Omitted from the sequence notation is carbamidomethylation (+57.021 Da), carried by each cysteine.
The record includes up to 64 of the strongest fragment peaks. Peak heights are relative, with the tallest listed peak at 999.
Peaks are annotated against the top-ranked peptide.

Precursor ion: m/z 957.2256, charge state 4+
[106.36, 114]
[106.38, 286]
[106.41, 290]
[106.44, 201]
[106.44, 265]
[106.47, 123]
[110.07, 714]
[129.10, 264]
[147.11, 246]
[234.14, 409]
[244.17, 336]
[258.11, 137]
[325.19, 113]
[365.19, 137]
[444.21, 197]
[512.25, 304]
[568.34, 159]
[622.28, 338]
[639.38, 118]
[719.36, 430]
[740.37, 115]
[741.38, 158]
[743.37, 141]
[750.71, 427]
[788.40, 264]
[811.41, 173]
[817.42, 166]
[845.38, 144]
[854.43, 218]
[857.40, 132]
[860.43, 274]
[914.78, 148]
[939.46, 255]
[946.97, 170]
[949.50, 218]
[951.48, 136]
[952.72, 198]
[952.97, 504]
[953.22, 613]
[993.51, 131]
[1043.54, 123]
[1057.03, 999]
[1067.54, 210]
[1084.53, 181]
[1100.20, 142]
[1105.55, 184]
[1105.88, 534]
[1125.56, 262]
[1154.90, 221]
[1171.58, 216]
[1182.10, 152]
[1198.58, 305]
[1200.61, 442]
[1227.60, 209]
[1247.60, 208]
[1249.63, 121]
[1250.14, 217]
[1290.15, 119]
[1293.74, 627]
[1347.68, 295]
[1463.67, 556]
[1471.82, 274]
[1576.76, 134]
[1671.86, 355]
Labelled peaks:
mz,ion
147.11,y1
234.14,y2
365.19,y3
512.25,y4
740.37,y6
1084.53,y9
1247.60,y10
1463.67,y12
1576.76,y13
857.40,y14++
951.48,y24+++
845.38,b7
743.37,b12++
1057.03,b18++
1125.56,b19++
750.71,b19+++
1182.10,b20++
788.40,b20+++
817.42,b21+++
1290.15,b22++
860.43,b22+++
914.78,b23+++
1105.55,b28+++
129.10,y1-H2O
952.72,precursor-H2O++++
952.97,precursor-NH3++++
110.07,imm H
953.22,precursor-NH3++++ isotope
Best hit: IMAEREDEELLRPVTTTQHLSEYKSELDFMSK
ID confidence: high, 90%
Mods: none | Formula: C165H265N43O57S2 | Monoisotopic mass: 3824.8601 Da | Intensity explained: 48% | Backbone bonds with an ion: 14 of 31 | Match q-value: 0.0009 | Protein match: Titin (TTN, Q8WZ42) | Protein positions: 33123-33154 | Taxon: Homo sapiens | Order not fixed by the main ion series: I1-D7, E9-R12, P13-Q18, K24-E26, L27-D28

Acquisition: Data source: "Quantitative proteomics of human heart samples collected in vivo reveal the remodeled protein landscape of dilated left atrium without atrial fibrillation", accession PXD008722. Biological source: Homo sapiens. The sample: material: right atrium biopsy; clinical group: mitral valve regurgitation; fraction: 7. The peptides result from digestion with trypsin. Note that the data were acquired on Q Exactive with HCD fragmentation.